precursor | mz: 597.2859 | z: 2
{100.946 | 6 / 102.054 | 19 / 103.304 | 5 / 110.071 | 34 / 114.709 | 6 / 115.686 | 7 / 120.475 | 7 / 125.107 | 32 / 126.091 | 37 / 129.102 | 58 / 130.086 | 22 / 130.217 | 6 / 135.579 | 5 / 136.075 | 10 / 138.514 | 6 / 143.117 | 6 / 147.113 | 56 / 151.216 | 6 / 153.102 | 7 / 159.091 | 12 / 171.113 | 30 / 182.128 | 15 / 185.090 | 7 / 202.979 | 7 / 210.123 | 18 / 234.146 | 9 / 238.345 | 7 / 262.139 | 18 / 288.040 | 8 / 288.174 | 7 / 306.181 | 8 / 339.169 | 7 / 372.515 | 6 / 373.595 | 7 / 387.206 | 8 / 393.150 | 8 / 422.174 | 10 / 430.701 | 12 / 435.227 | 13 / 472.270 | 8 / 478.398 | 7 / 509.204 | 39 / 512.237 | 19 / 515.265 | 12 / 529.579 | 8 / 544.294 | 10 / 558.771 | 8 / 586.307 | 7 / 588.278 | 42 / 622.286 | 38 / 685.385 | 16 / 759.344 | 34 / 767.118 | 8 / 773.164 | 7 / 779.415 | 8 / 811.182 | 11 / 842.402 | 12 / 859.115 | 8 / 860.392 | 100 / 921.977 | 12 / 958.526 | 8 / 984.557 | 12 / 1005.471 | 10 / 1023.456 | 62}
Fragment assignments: {"y_1+ +K": 147.113, "y_2+ +D": 262.139, "y_3+ +C(+57.02)": 422.174, "y_4+ +S": 509.204, "y_5+ +L": 622.286, "y_6+ +H": 759.344, "y_7+ +T": 860.392, "y_7++": 430.701, "y_8+ +Y": 1023.456, "y_8++": 512.237, "b_1+ +(+42.01)-K": 171.113, "b_3+ +YT": 435.227, "y_1-H2O+": 129.102, "y_1-NH3+": 130.086, "a_1+": 143.117, "a_2+": 306.181, "p-H2O++": 588.278, "internal-YTHL": 515.265, "imm H": 110.071, "imm Y": 136.075}
Suggested sequence: (+42.01)-KYTHLSC(+57.02)DK (confident)
Mods: acetylation on the N-terminus and carbamidomethylation on C7; Formula: C51H80N14O17S; Monoisotopic mass: 1192.5547 Da; Taxon: Homo sapiens; Measured neutral mass: 1192.557 Da; Residues whose order the peaks leave open: none

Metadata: Sample from Homo sapiens. Proteolysis: trypsin. Peptide fragmentation: HCD.